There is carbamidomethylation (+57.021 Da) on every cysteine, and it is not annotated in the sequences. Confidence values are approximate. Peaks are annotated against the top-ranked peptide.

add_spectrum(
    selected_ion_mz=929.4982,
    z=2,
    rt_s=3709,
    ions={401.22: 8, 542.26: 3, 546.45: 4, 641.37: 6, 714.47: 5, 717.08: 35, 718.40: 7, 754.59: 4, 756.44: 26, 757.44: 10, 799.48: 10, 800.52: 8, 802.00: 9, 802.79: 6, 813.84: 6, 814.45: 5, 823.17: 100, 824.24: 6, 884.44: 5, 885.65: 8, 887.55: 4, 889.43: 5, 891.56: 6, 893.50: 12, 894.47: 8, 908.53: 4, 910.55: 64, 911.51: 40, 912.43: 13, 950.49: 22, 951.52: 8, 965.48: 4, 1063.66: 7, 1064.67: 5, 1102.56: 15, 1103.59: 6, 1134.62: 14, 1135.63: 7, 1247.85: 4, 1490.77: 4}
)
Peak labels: y6 = 546.45, y8 +PL = 756.44, y9 +H = 893.50, y10 +G = 950.49, y11 +L = 1063.66, y12 +A = 1134.62, y13 +I = 1247.85, y16^2 +GGA = 717.08, y18^2 +PN(+0.98) = 823.17, b10 = 908.53, b11 +G = 965.48, b12 +H = 1102.56, y7-H2O = 641.37, b10-NH3 = 891.56, y8 13C = 757.44, y9 13C = 894.47, y10 13C = 951.52, y11 13C = 1064.67, b12 13C = 1103.59, y12 13C = 1135.63
Rank 1: VNPN(+0.98)GGAIALGHPLGVSGAR - 0.85
Modified residues: deamidation on N4; Elemental formula: C80H132N26O25; Calculated monoisotopic mass: 1856.9857 Da; Mass error: -2.1 ppm; Backbone bonds with an ion: 9 of 19; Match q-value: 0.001; Protein's organism: Myxococcus xanthus; Precursor neutral mass: 1856.982 Da; Order not fixed by the main ion series: V1-N2, P3-N4, G5-A7, P13-L14, G15-R20

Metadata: The sample is from Myxococcus xanthus DK 1622. Conditions of this sample: strain: DK1622; material: colony cells from interaction zone; medium: CTT agar (1.5%); pairing: wild type with wild type (non-boundary); genotype: wild type. The peptides result from digestion with trypsin. Precursors were fragmented using CID; instrument: LTQ Orbitrap Velos. The fragment scans are low resolution (about ±0.5 m/z).